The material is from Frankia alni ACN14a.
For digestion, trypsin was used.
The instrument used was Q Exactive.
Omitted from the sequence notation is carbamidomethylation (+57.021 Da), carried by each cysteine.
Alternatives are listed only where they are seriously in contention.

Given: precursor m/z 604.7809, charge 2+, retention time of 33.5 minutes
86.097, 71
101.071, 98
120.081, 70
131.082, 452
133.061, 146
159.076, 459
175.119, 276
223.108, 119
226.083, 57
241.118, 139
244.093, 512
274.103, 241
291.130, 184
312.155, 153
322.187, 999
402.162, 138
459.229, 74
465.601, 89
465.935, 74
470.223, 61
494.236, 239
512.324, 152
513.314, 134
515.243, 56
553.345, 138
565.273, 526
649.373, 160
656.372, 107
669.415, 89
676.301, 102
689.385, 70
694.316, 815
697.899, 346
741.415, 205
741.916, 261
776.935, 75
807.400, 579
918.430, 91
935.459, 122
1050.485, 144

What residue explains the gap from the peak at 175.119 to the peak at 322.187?
For a gap of 147.068, the match is phenylalanine (F), with residue mass 147.068.

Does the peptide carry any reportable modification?
No, there is none to report.

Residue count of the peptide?
11 residues.

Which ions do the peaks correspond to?
y1 = 175.119 | y2 = 322.187 | y4 = 494.236 | y5 = 565.273 | y6 = 694.316 | y7 = 807.400 | y8 = 935.459 | y9 = 1050.485 | b2 = 159.076 | b3 = 274.103 | b4 = 402.162 | b5 = 515.243 | y6-H2O = 676.301 | y8-NH3 = 918.430 | y8-H2O 2+ = 459.229 | a2 = 131.082 | DQ internal = 244.093 | Imm-L/I = 86.097 | Imm-Q = 101.071 | Imm-F = 120.081

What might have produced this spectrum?
SADQLEAGDFR
Confidence: confident
Next best: none

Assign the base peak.
mz=322.187; ion=y2; description=the last 2 residues (FR), charge 1+

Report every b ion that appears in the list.
b2, b3, b4 and b5.

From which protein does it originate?
Aldo-keto reductase [NADP+] (FRAAL2956, Q0RLK4), residues 196 to 206.